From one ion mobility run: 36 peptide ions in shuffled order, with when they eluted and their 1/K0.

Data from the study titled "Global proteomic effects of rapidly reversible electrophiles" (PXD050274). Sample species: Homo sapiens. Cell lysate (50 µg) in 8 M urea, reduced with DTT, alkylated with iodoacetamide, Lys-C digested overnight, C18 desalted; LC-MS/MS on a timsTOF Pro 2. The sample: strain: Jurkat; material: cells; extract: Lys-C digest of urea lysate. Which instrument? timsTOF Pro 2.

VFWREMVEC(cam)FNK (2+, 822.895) RT 37.2 min; 1/K0 = 1.066
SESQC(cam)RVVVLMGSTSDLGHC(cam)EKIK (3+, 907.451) RT 28.1 min; 1/K0 = 1.110
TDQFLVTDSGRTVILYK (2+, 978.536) RT 34.1 min; 1/K0 = 1.207
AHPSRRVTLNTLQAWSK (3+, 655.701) RT 24.8 min; 1/K0 = 0.895
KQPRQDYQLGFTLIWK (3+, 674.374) RT 37.8 min; 1/K0 = 0.857
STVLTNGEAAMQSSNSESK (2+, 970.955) RT 24.4 min; 1/K0 = 1.118
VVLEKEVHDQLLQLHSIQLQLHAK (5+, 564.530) RT 37.4 min; 1/K0 = 0.850
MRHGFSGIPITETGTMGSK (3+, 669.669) RT 27.4 min; 1/K0 = 0.873
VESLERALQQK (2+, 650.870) RT 24.8 min; 1/K0 = 0.963
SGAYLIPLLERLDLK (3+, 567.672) RT 46.7 min; 1/K0 = 0.859
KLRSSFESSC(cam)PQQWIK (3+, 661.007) RT 27.1 min; 1/K0 = 0.848
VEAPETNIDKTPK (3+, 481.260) RT 19.7 min; 1/K0 = 0.815
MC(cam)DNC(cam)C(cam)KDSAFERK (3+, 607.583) RT 15.7 min; 1/K0 = 0.852
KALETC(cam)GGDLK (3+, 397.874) RT 16.9 min; 1/K0 = 0.738
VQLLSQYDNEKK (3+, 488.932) RT 24.1 min; 1/K0 = 0.794
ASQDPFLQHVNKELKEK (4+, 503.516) RT 25.4 min; 1/K0 = 0.772
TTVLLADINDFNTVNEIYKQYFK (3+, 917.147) RT 50.3 min; 1/K0 = 1.080
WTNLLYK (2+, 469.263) RT 31.6 min; 1/K0 = 0.795
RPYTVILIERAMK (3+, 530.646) RT 31.4 min; 1/K0 = 0.840
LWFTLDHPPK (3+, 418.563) RT 35.3 min; 1/K0 = 0.729
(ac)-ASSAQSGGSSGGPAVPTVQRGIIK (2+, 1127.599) RT 29.1 min; 1/K0 = 1.251
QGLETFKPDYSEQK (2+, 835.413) RT 25.5 min; 1/K0 = 1.062
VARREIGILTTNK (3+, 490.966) RT 21.1 min; 1/K0 = 0.809
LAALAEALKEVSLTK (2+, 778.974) RT 40.7 min; 1/K0 = 1.112
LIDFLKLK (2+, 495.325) RT 37.0 min; 1/K0 = 0.861
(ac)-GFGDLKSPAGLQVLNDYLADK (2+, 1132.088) RT 48.1 min; 1/K0 = 1.265
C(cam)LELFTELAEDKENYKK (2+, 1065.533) RT 35.1 min; 1/K0 = 1.227
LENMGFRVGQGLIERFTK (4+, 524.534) RT 38.8 min; 1/K0 = 0.829
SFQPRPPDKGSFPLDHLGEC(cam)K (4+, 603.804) RT 29.2 min; 1/K0 = 0.899
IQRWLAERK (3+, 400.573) RT 18.9 min; 1/K0 = 0.710
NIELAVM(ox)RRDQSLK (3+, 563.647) RT 23.0 min; 1/K0 = 0.828
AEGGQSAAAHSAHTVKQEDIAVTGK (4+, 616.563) RT 17.8 min; 1/K0 = 0.882
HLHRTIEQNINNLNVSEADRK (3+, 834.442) RT 22.0 min; 1/K0 = 1.042
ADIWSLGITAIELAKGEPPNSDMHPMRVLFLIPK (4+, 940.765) RT 52.9 min; 1/K0 = 1.107
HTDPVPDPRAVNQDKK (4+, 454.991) RT 17.4 min; 1/K0 = 0.773
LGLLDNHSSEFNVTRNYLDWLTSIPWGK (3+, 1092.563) RT 52.9 min; 1/K0 = 1.076